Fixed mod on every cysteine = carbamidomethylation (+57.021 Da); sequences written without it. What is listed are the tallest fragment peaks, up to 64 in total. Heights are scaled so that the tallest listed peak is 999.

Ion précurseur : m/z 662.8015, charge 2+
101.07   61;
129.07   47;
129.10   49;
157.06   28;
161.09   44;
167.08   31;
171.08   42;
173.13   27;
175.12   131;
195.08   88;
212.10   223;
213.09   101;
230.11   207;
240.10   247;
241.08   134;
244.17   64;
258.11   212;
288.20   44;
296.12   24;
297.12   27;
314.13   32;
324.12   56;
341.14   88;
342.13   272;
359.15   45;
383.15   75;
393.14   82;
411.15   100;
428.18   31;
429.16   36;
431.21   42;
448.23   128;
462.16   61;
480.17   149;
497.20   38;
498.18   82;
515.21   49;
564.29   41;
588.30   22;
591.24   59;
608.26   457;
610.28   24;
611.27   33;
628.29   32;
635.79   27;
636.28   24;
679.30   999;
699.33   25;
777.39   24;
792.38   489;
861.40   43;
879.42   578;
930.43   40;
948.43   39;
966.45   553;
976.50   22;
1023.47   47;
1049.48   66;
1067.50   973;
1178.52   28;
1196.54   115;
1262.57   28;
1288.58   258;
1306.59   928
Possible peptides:
1) QETSSLACCLR: 0.99
Modified residues: only the fixed ones; Elemental formula: C51H89N17O20S2; Monoisotopic mass: 1323.5911 Da; Mass error: -2.0 ppm; Explained intensity: 67%; Bond coverage: 10 of 10; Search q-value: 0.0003; Neutral mass: 1323.588 Da; Order taken from the database: none
Fragment assignments:
679.30  y5+
1067.50  y9+
879.42  y7+
966.45  y8+
792.38  y6+
608.26  y4+
342.13  b3-NH3+
240.10  b2-H2O+
258.11  b2+
230.11  a2+
241.08  b2-NH3+
175.12  y1+
448.23  y3+
1196.54  y10+
341.14  b3-H2O+
1049.48  y9-H2O+
101.07  a1+
591.24  y4-NH3+
515.21  b5-H2O+
359.15  b3+
288.20  y2+
861.40  y7-H2O+
431.21  y3-NH3+
948.43  y8-H2O+
429.16  b4-NH3+
628.29  b6-H2O+
428.18  b4-H2O+
1178.52  y10-H2O+
699.33  b7-H2O+

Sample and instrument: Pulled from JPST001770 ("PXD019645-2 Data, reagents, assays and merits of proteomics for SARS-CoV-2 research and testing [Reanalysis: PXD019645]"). Protein digestion was performed with trypsin. What were the spectra measured on? Orbitrap Fusion Lumos.